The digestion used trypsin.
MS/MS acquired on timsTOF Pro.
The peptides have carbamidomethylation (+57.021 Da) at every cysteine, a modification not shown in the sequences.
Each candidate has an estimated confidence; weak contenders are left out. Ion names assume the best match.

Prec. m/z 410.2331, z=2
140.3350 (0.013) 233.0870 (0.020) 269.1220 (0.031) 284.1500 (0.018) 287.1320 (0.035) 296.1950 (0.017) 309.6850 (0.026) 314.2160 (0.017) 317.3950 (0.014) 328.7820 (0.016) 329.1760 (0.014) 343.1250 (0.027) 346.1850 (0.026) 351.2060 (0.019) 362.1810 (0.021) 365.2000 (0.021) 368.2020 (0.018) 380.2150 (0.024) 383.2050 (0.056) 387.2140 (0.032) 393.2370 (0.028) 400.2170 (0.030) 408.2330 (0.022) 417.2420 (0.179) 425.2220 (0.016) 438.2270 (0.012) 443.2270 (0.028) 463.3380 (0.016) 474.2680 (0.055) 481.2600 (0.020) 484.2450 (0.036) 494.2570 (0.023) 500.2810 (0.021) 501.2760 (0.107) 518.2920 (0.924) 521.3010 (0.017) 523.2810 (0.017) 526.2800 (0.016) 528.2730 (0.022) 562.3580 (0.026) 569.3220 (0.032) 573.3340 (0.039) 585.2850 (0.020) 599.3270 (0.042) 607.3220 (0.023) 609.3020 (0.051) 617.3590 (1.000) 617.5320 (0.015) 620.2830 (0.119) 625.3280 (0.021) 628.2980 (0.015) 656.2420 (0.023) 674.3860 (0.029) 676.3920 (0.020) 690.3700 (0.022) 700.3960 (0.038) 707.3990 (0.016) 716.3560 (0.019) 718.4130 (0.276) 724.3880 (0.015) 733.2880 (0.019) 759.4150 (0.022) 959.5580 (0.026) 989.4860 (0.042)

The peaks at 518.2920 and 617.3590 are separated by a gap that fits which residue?
Gap: 99.0670 | Match: valine (V) | Residue mass: 99.0684

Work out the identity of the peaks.
  287.1320 y2-NH3
  400.2170 y3-NH3
  417.2420 y3
  500.2810 y4-H2O
  501.2760 y4-NH3
  518.2920 y4
  617.3590 y5
  700.3960 y6-H2O
  718.4130 y6

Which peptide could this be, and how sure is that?
TTVTLER
Estimated probability: 99%

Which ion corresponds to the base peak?
At m/z 617.3590: y5, corresponding to the last 5 residues (VTLER), charge 1+.